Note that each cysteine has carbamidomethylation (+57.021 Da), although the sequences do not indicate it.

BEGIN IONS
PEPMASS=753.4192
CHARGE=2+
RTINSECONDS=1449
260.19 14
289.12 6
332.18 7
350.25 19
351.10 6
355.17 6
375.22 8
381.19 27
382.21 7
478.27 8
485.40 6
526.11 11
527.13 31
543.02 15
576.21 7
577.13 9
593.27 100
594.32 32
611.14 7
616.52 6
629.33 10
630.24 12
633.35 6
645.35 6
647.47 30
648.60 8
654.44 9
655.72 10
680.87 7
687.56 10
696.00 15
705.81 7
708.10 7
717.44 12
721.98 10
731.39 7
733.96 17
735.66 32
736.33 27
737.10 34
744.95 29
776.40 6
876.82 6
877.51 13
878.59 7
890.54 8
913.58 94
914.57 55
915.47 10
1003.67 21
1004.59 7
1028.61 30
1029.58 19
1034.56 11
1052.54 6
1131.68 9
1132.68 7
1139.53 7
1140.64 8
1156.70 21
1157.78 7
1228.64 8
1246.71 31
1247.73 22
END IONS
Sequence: VIHQDPEALKDIK
How sure: firm
Elemental formula: C67H112N18O21 | Precursor mass error: -0.7 ppm | Share of listed intensity explained: 56% | Cleavages seen: 9 of 12 | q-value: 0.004 | Protein: Isoleucine--tRNA ligase, cytoplasmic (IARS1, P41252) | Protein positions: 852-864 | Neutral mass: 1504.824 Da | Termini: one end was not made by the enzyme
Peak annotations:
m/z 593.27: b5
m/z 913.58: y8
m/z 914.57: y8 13C
m/z 594.32: b5 13C
m/z 1246.71: b11
m/z 647.47: y11++
m/z 1028.61: y9
m/z 1247.73: b11 13C
m/z 1003.67: b9
m/z 1156.70: y10
m/z 350.25: b3
m/z 1029.58: y9 13C
m/z 260.19: y2
m/z 687.56: y6
m/z 1131.68: b10
m/z 1228.64: b11-H2O
m/z 890.54: b8
m/z 478.27: b4
m/z 375.22: y3
m/z 576.21: b5-NH3
m/z 1132.68: b10 13C
m/z 332.18: b3-H2O
m/z 1157.78: y10 13C
m/z 1004.59: b9 13C
m/z 351.10: b3 13C
m/z 485.40: y4-H2O
m/z 616.52: y5

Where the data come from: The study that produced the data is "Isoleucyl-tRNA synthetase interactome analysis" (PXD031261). This sample is of Homo sapiens origin. Conditions of this sample: strain: HEK293T; material: cells; extract: anti-Flag affinity purification eluate, in-gel tryptic digest. The proteins underwent trypsin digestion. How were the spectra acquired? On Orbitrap Fusion Lumos, using CID. Fragments were measured at unit resolution, so match them within 0.5 m/z.